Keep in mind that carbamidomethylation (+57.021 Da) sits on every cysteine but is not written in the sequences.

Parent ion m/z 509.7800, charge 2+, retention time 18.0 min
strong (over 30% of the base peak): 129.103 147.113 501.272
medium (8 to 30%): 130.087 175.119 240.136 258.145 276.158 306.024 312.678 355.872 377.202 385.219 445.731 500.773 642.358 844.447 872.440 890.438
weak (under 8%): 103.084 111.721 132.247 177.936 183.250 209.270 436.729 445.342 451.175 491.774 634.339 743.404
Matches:
1) RLDKETEK (0.90)
Modified residues: none | Formula: C42H75N13O16 | Calculated monoisotopic mass: 1017.5455 Da | Species: Homo sapiens
Labelled peaks: {"129.10": "y1-H2O", "147.11": "y1", "501.27": "precursor-NH3^2", "872.44": "b7", "130.09": "y1-NH3", "500.77": "precursor-H2O^2", "385.22": "b3", "258.15": "y2-H2O", "642.36": "b5", "377.20": "y3", "844.45": "y7-H2O", "312.68": "b5-H2O^2", "276.16": "y2", "743.40": "b6", "436.73": "b7^2", "634.34": "y5"}

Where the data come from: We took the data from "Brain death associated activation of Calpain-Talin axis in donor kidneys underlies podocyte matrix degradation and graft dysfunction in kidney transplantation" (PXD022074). Taxon: Homo sapiens. Proteolysis: trypsin. Measured on Q Exactive HF.